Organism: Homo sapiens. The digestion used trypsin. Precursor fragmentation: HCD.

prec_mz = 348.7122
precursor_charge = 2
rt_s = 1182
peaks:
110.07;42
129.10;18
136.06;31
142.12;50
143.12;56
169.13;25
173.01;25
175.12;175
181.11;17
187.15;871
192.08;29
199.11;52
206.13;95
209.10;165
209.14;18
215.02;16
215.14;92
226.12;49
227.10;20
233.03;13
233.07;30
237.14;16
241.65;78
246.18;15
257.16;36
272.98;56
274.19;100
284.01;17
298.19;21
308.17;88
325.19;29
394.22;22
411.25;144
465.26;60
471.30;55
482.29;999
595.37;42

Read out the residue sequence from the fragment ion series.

Precursor m/z 348.7122 at 2+ works out to 695.410 Da neutral mass.

With water plus a proton (19.018) as the starting point, the y ladder from the C-terminus reads:
y1 175.12: +156.10 = R
y2 274.19: +99.07 = V
y3 411.25: +137.06 = H
y4 482.29: +71.04 = A
y5 595.37: +113.08 = L/I
The last y ion falls 101.05 short of MH+, which corresponds to T

Match = TIAHVR, mass (calc.) = 695.408 Da. Telling L from I takes more than these masses.

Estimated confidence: 0.99
Peak identities:
y4	482.29
a2	187.15
y1	175.12
int(AH)	209.10
y3	411.25
y2	274.19
b2	215.14
int(AHV)	308.17
y4²⁺	241.65
y4-NH3	465.26
imm. H	110.07
y5	595.37
y2-NH3	257.16
y3-NH3	394.22
y5²⁺	298.19
int(HV-CO)	209.14
int(AH-CO)	181.11
int(HV)	237.14